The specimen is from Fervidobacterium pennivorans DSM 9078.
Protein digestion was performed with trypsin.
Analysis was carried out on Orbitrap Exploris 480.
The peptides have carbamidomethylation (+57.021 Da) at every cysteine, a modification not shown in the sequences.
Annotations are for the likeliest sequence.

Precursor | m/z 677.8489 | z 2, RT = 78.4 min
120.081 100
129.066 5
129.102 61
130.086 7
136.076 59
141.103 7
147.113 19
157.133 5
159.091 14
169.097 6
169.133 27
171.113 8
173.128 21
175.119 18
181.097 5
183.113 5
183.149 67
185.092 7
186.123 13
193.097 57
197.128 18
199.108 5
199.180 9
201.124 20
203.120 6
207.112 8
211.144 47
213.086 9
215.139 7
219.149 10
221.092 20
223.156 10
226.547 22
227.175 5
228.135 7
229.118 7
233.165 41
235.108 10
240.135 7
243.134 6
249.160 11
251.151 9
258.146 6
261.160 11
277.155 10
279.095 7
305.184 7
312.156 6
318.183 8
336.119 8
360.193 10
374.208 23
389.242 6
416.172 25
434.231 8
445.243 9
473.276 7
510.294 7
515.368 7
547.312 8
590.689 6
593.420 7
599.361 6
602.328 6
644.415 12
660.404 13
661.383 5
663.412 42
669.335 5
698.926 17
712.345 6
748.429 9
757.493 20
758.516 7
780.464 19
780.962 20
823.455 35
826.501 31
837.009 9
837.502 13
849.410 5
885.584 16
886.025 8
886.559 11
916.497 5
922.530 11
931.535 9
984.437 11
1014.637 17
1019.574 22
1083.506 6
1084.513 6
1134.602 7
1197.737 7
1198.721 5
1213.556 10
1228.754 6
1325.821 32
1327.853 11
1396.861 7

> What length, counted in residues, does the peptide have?
12 residues.

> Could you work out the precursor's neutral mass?
That works out to 1353.683 Da: (m/z − 1.00728) × 2.

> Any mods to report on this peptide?
None to report.

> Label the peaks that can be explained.
- y1+, 147.113
- y3+, 305.184
- y4+, 434.231
- y5+, 547.312
- y6+, 660.404
- y7+, 823.455
- y8+, 922.530
- y9+, 1019.574
- y9++, 510.294
- y10+, 1134.602
- b2+, 221.092
- b3+, 336.119
- y1-H2O+, 129.102
- y1-NH3+, 130.086
- a2+, 193.097
- parent-NH3++, 669.335
- imm. Y, 136.076

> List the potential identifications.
{"GYDPVYLLEASK": "very strong"}
Looks chimeric with: IFPLYAPTIEKIEVLRK, 3+, precursor 677.41. Ions: b2+ 261.160, y4+ 515.368, y5+ 644.415, y6+ 757.493, y7+ 885.584, y8+ 1014.637, y11+ 1325.821, y12+ 1396.861